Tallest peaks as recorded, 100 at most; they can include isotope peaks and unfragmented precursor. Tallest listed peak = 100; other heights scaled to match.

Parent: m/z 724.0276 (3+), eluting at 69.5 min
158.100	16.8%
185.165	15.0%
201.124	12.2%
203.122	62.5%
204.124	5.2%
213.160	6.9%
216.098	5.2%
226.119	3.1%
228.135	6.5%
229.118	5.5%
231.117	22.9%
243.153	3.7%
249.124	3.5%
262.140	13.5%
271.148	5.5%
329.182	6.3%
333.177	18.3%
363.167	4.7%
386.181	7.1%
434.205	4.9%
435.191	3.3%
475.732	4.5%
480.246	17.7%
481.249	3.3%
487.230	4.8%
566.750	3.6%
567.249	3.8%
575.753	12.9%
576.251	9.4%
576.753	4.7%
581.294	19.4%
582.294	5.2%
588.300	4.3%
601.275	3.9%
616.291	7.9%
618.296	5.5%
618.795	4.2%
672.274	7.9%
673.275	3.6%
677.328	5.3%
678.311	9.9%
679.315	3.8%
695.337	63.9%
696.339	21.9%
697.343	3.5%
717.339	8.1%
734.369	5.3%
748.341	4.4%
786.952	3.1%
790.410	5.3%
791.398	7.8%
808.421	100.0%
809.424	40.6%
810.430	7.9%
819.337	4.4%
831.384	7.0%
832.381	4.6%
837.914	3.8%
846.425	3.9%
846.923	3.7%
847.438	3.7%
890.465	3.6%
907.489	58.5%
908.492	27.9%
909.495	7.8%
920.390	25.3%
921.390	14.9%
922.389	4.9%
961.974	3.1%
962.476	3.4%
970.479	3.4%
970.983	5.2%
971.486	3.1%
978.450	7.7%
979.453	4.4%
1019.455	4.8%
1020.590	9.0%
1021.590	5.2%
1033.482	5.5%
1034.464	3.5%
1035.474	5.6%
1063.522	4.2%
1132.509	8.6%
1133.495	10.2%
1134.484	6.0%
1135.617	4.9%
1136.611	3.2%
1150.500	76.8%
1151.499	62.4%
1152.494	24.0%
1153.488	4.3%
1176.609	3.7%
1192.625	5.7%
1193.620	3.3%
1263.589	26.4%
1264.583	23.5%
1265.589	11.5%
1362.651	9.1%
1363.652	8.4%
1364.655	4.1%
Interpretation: MVTFHTNFGDIVINTFADK - very strong, 99%
Mods: none
Chemical formula: C99H148N24O29S
Theoretical neutral mass: 2169.0565 Da
Mass error: +2.1 ppm
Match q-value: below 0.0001
Source protein: Peptidyl-prolyl cis-trans isomerase (ppiB, A0A6L9JPU9)
Residues: 1-19
Organism: Photorhabdus laumondii
Observed mass: 2169.061 Da
Order not shown by the fragments: M1-V2, T3-F4, D18-K19
Peak annotations: 262.140 is y2 +DK; 333.177 is y3 +A; 480.246 is y4 +F; 581.294 is y5 +T; 695.337 is y6 +N; 808.421 is y7 +I; 907.489 is y8 +V; 1192.625 is y11 +GDI; 846.425 is y15^2+; 970.479 is y17^2+ +TF; 231.117 is b2 +MV; 616.291 is b5 +TFH; 717.339 is b6 +T; 831.384 is b7 +N; 978.450 is b8 +F; 1035.474 is b9 +G; 1150.500 is b10 +D; 575.753 is b10^2+; 1263.589 is b11 +I; 1362.651 is b12 +V; 677.328 is y6-H2O; 678.311 is y6-NH3; 790.410 is y7-H2O; 791.398 is y7-NH3; 890.465 is y8-NH3; 588.300 is y11-NH3^2+; 837.914 is y15-NH3^2+; 961.974 is y17-NH3^2+; 566.750 is b10-H2O^2+; 203.122 is a2; 185.165 is internal-IV-CO; 201.124 is internal-VT; 213.160 is internal-IV; 216.098 is internal-TN; 228.135 is internal-IN; 229.118 is internal-DI; 249.124 is internal-TF; 329.182 is internal-INT; 363.167 is internal-TNF; 386.181 is internal-TFH; 434.205 is internal-NTFA; 435.191 is internal-TFAD; 487.230 is internal-TFHT; 204.124 is a2 iso1; 481.249 is y4 iso1; 567.249 is b10-H2O^2+ iso1; 576.251 is b10^2+ iso1; 576.753 is b10^2+ iso2; 582.294 is y5 iso1; 679.315 is y6-NH3 iso1; 696.339 is y6 iso1; 697.343 is y6 iso2; 809.424 is y7 iso1; 810.430 is y7 iso2; 832.381 is b7 iso1; 846.923 is y15^2+ iso1; 847.438 is y15^2+ iso2; 908.492 is y8 iso1; 909.495 is y8 iso2; 962.476 is y17-NH3^2+ iso1; 970.983 is y17^2+ iso1; 971.486 is y17^2+ iso2; 979.453 is b8 iso1; 1151.499 is b10 iso1; 1152.494 is b10 iso2; 1153.488 is b10 iso3; 1193.620 is y11 iso1; 1264.583 is b11 iso1; 1265.589 is b11 iso2; 1363.652 is b12 iso1; 1364.655 is b12 iso2

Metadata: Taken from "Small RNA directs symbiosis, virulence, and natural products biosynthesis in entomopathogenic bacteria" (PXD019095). The sample derives from Photorhabdus laumondii. Proteins were subjected to digestion with trypsin. Run on Q Exactive.